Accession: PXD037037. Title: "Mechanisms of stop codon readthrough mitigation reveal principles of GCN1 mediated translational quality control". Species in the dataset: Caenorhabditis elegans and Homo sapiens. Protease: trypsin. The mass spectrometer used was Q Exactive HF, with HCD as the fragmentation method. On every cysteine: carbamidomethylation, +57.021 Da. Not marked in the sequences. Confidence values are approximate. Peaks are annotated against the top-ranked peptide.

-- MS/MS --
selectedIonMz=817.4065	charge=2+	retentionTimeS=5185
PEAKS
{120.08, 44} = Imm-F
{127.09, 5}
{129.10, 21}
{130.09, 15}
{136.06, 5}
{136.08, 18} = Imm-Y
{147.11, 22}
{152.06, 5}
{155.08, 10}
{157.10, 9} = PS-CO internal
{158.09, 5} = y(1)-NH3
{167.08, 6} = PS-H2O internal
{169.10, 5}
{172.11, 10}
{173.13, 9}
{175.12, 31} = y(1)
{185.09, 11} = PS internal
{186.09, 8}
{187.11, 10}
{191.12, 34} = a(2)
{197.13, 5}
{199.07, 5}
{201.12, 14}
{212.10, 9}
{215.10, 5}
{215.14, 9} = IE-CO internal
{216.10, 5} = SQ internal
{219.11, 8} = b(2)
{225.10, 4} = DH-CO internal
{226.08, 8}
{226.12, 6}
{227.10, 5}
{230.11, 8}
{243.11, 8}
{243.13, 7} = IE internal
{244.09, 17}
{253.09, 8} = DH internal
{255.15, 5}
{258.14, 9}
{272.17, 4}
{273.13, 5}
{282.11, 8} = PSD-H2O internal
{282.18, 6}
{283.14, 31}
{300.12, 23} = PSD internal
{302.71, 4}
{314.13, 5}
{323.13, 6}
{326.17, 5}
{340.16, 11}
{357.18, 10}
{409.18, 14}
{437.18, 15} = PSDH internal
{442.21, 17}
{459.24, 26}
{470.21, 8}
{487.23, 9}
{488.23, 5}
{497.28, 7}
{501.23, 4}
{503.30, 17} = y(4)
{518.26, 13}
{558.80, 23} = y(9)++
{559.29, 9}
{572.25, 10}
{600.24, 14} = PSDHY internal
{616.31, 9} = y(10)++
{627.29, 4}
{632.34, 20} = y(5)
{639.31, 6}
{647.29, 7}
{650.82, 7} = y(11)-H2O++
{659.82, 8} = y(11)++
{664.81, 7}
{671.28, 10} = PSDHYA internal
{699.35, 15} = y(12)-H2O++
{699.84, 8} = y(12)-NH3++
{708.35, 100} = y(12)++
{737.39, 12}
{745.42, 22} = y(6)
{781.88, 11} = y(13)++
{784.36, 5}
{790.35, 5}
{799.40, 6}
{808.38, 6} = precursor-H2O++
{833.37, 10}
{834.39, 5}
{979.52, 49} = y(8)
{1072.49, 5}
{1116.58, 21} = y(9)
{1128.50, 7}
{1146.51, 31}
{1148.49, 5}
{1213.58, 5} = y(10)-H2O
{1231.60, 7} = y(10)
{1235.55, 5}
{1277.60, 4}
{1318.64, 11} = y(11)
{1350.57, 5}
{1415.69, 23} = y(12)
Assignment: AFPSDHYAIESQIR, 0.99
Elemental formula: C73H108N20O23 | Calculated mass: 1632.7896 Da | Precursor error: +5.4 ppm | Cleavages seen: 10 of 13 | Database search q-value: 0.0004 | From protein: Kynureninase (kynu-1, Q18026) | Protein positions: 177-190 | Species: Caenorhabditis elegans | Precursor neutral mass: 1632.798 Da | Residues whose order the peaks leave open: Y7-A8, S11-I13